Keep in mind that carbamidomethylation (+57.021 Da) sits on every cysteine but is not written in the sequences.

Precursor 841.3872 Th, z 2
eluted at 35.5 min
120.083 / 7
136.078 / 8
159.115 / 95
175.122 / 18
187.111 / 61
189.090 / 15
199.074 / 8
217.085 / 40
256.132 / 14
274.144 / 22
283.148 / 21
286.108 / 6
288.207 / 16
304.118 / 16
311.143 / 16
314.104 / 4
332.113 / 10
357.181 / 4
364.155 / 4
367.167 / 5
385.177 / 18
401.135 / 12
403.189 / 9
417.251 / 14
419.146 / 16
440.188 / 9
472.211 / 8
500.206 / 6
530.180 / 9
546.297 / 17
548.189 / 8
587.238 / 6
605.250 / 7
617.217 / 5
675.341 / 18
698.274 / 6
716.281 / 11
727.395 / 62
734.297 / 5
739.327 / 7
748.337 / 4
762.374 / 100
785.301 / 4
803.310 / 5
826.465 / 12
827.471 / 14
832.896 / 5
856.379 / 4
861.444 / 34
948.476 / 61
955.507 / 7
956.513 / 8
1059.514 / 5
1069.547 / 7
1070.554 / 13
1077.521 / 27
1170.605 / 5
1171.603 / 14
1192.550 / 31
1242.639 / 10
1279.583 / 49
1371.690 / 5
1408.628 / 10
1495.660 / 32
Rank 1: SVSESDESVSEEELR
Assignment confidence: 0.99
Error: +16.2 ppm
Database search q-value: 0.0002
Measured neutral mass: 1680.760 Da
Order taken from the database: S1-V2
Fragment ions:
- a2, 159.115
- y1, 175.122
- b2, 187.111
- internal SE-CO, 189.090
- internal SE-H2O, 199.074
- internal SE, 217.085
- b3-H2O, 256.132
- b3, 274.144
- internal SES-H2O, 286.108
- y2, 288.207
- internal SES, 304.118
- internal ESD-H2O, 314.104
- internal ESD, 332.113
- b4-H2O, 385.177
- b4, 403.189
- y3, 417.251
- internal SESD, 419.146
- b5-H2O, 472.211
- y4, 546.297
- b6-H2O, 587.238
- b6, 605.250
- y5, 675.341
- b7-H2O, 716.281
- b7, 734.297
- y13-H2O^2, 739.327
- y13^2, 748.337
- y6, 762.374
- b8-H2O, 803.310
- y7, 861.444
- y8, 948.476
- y9-H2O, 1059.514
- y9, 1077.521
- y10, 1192.550
- y11, 1279.583
- y12, 1408.628
- y13, 1495.660

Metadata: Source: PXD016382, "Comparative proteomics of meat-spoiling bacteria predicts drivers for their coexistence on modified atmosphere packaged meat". Experimental condition: material: bacterial cells; medium: meat simulation medium; time: exponential growth phase. The protease used was trypsin. Instrument used: Q Exactive HF-X. Fragmentation used: HCD.